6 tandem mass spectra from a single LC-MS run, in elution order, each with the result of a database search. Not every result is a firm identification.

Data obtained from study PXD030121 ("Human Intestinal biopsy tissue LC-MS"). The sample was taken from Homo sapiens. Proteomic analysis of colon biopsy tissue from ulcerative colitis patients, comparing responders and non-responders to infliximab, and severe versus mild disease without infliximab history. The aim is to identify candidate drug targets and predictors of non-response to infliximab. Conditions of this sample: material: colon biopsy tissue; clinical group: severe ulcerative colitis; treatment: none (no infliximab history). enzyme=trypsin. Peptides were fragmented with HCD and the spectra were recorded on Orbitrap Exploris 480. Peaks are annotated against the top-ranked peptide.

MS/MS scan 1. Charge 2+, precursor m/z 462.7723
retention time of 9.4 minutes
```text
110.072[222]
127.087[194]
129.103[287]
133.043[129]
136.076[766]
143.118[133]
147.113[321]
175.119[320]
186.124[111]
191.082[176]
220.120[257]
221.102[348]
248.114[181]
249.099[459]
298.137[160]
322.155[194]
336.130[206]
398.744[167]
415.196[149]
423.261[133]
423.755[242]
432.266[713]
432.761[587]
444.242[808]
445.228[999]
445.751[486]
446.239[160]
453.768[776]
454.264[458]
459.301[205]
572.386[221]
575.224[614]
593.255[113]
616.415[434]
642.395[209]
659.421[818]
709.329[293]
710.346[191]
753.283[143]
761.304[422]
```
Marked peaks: 110.072 (imm(H)), 175.119 (y1), 248.114 (b2-H2O), 249.099 (b2-NH3), 336.130 (b3-NH3), 398.744 (y6(2+)), 453.768 (parent-H2O(2+)), 454.264 (parent-NH3(2+)), 459.301 (y3), 572.386 (y4), 642.395 (y5-NH3), 659.421 (y5)
Peptide: QHSLLK[Carbamyl]R
Posterior probability: 90%
Also possible: none close
Backbone bonds with an ion: 5 of 6; Taxon: Homo sapiens

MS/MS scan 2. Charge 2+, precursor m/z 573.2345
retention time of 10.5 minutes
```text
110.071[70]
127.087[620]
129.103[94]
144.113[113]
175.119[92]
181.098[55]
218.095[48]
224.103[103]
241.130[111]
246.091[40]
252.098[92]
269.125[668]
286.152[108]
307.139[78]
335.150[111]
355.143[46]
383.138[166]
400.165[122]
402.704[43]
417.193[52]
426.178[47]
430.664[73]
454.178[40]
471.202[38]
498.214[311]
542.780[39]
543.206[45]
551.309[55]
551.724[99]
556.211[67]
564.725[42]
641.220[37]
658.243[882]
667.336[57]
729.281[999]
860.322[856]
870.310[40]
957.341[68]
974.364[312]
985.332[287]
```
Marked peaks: 144.113 (a1), 175.119 (y1), 218.095 (int. NM-CO), 246.091 (int. NM), 269.125 (b2-NH3), 286.152 (b2), 335.150 (y2), 400.165 (b3-NH3), 417.193 (b3), 430.664 (y6(2+)), 471.202 (b4-NH3), 498.214 (y3), 564.725 (parent-NH3(2+)), 641.220 (y4-NH3), 658.243 (y4), 729.281 (y5), 860.322 (y6), 957.341 (y7-NH3), 974.364 (y7)
Peptide: K[Carbamyl]NMAC[Carbamidomethyl]YC[Carbamidomethyl]R
Posterior probability: 85%
Also possible: [Carbamyl]-KNMAC[Carbamidomethyl]YC[Carbamidomethyl]R [5%]
Same sequence; the site is what is uncertain.
Backbone bonds with an ion: 7 of 7; Taxon: Homo sapiens

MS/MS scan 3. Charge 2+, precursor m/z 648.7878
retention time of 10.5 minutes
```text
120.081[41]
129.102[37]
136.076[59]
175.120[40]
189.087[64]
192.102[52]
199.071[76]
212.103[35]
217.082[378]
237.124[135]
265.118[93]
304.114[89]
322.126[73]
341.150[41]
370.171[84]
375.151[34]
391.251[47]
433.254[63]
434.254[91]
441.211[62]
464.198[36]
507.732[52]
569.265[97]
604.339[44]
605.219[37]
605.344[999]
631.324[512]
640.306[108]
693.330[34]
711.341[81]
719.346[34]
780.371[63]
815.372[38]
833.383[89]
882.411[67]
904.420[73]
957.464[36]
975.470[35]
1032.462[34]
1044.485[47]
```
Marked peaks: 136.076 (imm(Y)), 217.082 (y2-H2O), 237.124 (a2), 265.118 (b2), 304.114 (y3-H2O), 322.126 (y3), 370.171 (int. PSGQ), 375.151 (y4-H2O), 441.211 (int. PSGQA), 464.198 (y5), 815.372 (b9-H2O), 833.383 (b9), 904.420 (b10), 1032.462 (y12), 1044.485 (b12-H2O)
Peptide: YTPSGQAGAAASES
Posterior probability: 85%
Also possible: another sequence or form [15%]
Backbone bonds with an ion: 4 of 13; Taxon: Homo sapiens

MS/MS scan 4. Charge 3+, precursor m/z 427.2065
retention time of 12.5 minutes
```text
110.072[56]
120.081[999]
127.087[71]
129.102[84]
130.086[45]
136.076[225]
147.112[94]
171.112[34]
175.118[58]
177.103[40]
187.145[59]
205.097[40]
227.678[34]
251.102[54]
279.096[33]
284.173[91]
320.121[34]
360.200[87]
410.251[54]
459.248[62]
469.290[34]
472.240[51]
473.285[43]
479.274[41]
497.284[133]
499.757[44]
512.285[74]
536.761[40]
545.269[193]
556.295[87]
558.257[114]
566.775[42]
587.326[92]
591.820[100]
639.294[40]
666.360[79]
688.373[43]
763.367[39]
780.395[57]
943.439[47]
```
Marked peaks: 110.072 (imm(H)), 120.081 (imm(F)), 129.102 (y1-H2O), 130.086 (y1-NH3), 136.076 (imm(Y)), 147.112 (y1), 177.103 (a2), 205.097 (b2), 251.102 (int. DY-CO), 279.096 (int. DY), 284.173 (y2), 320.121 (b3), 472.240 (y7-NH3(2+)), 512.285 (y4), 558.257 (b9-H2O(2+)), 566.775 (y9(2+)), 666.360 (y5-NH3), 780.395 (y6-NH3)
Peptide: FGDYNK[Carbamyl]EVHK
Posterior probability: 75%
Also possible: [Carbamyl]-FGDYNKEVHK [10%]; another sequence or form [15%]
Same sequence; the site is what is uncertain.
Taxon: Homo sapiens

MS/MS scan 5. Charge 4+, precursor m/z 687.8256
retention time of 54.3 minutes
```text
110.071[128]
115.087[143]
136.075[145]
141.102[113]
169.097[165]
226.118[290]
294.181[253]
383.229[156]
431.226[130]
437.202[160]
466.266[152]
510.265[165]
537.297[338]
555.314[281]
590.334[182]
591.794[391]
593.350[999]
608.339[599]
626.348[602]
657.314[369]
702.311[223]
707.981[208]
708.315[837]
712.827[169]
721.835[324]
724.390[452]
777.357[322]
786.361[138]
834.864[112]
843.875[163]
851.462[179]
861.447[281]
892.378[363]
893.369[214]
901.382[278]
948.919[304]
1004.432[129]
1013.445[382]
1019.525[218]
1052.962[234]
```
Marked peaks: 110.071 (imm(H)), 136.075 (imm(Y)), 141.102 (a2), 169.097 (b2), 383.229 (b4), 431.226 (y7(2+)), 437.202 (int. PQ[Ammonia-loss]LD), 510.265 (y9(2+)), 537.297 (b6-H2O), 555.314 (b6), 591.794 (y10(2+)), 593.350 (y5), 608.339 (b7-H2O), 626.348 (b7), 657.314 (y11(2+)), 708.315 (y18(3+)), 712.827 (y12-H2O(2+)), 721.835 (y12(2+)), 724.390 (y6), 777.357 (y13-H2O(2+)), 786.361 (y13(2+)), 834.864 (y14-H2O(2+)), 843.875 (y14(2+)), 861.447 (y7), 892.378 (y15-H2O(2+)), 901.382 (y15(2+)), 948.919 (y16-H2O(2+)), 1004.432 (b19-NH3(2+)), 1013.445 (y17(2+)), 1019.525 (y9), 1052.962 (y18-H2O(2+))
Peptide: APLTATAPQ[Ammonia-loss]LDDEEMYSAHMPAHLR
Posterior probability: 70%
Also possible: another sequence or form [30%]

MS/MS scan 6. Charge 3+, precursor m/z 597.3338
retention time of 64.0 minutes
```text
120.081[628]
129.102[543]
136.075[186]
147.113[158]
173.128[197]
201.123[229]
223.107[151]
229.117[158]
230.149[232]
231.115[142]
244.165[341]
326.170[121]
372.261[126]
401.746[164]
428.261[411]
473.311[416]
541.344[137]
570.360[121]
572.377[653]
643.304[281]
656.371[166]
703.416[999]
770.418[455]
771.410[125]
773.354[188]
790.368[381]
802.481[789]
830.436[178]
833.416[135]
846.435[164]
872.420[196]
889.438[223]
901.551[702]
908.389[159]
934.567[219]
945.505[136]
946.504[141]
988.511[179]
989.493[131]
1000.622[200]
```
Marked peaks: 120.081 (imm(F)), 129.102 (a1), 147.113 (y1), 173.128 (int. VT-CO), 201.123 (int. VT), 230.149 (int. TK), 231.115 (int. VM), 244.165 (y2), 372.261 (y3), 401.746 (y7(2+)), 473.311 (y4), 572.377 (y5), 643.304 (b5), 703.416 (y6), 773.354 (b6-NH3), 790.368 (b6), 802.481 (y7), 872.420 (b7-NH3), 889.438 (b7), 901.551 (y8), 988.511 (b8), 1000.622 (y9)
Peptide: [Carbamyl]-IDEKNFVVVMVTKPK
Posterior probability: 20%
Also possible: IDEK[Carbamyl]NFVVVMVTKPK [5%]; another sequence or form [75%]
Same sequence; the site is what is uncertain.